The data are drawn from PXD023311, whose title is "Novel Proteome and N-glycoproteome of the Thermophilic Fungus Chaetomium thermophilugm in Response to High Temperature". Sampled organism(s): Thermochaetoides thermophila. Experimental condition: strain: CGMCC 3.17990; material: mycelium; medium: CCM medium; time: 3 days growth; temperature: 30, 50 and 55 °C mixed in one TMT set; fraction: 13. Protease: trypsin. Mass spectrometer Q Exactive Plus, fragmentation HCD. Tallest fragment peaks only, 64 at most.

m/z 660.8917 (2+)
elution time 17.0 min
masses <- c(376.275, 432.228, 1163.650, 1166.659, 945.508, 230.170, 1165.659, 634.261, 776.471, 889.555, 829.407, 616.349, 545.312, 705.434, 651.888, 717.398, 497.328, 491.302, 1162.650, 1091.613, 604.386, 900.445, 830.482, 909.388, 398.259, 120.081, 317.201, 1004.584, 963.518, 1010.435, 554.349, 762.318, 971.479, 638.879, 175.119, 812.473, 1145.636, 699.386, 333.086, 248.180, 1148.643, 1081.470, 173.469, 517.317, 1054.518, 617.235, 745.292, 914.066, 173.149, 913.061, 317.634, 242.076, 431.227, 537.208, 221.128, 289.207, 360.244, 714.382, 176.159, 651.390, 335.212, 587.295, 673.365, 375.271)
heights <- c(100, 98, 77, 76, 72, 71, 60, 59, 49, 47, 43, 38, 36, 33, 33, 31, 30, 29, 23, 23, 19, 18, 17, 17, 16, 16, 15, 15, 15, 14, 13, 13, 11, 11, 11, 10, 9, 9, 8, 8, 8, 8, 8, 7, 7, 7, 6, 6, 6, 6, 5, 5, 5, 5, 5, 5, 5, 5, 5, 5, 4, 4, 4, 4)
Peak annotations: intact tag at 230.170 | a1 at 289.207 | b1 at 317.201 | y1 at 376.275 | b2 at 432.228 | y2 at 491.302 | a3 at 517.317 | b3 at 545.312 | y3 at 604.386 | b4 at 616.349 | prec-H2O++ at 651.888 | b5-H2O at 699.386 | y4 at 705.434 | b5 at 717.398 | y5 at 776.471 | b6-H2O at 812.473 | b6 at 830.482 | y6 at 889.555 | b7 at 945.508 | y7 at 1004.584
Possible identities:
- [TMT6plex]-SDIATIDK[TMT6plex] (0.99)
Theoretical neutral mass: 1319.7702 Da; Precursor mass error: -1.0 ppm; Backbone bonds with an ion: 7 of 7; Source protein: Autophagy-related protein (CTHT_0004990, G0RY09); Protein positions: 39-46